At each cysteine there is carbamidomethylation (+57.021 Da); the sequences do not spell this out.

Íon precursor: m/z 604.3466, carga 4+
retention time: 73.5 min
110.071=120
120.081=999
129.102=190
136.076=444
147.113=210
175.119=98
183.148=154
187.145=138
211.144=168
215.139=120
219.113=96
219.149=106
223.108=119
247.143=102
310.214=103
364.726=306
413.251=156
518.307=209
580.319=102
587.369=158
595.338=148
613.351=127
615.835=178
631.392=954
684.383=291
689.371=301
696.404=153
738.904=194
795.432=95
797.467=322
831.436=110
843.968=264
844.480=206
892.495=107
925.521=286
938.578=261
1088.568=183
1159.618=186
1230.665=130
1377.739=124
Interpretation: IRFTLPPLVFAAYQLAFRYK
Estimated confidence: 0.99
Molecular formula: C120H180N28O25; Precursor error: -4.2 ppm; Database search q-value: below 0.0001; Measured neutral mass: 2413.357 Da
Annotated peaks: immonium F at 120.081 | b5 at 631.392 | immonium Y at 136.076 | y6 at 797.467 | b6++ at 364.726 | y11++ at 689.371 | y5 at 684.383 | y7 at 925.521 | y14++ at 843.968 | b8 at 938.578 | y1 at 147.113 | b4 at 518.307 | y12++ at 738.904 | y1-H2O at 129.102 | y9 at 1159.618 | y8 at 1088.568 | y10++ at 615.835 | LP internal at 211.144 | b7++ at 413.251 | LP-CO internal at 183.148 | y15+++ at 595.338 | TL-CO internal at 187.145 | y10 at 1230.665 | y4 at 613.351 | y11 at 1377.739 | TL internal at 215.139 | y15++ at 892.495 | VF-CO internal at 219.149 | PLV internal at 310.214 | y9++ at 580.319 | VF internal at 247.143 | FA internal at 219.113 | y13++ at 795.432

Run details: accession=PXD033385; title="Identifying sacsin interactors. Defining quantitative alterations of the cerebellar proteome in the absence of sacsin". Species in the dataset: Homo sapiens and Mus musculus. Sample conditions: strain: C57BL/6; material: cerebellum; genotype: Sacs knockout; extract: whole tissue lysate (8 M urea); method: Orbitrap Exploris 480. Protein digestion was performed with trypsin. Fragment ions were generated by HCD.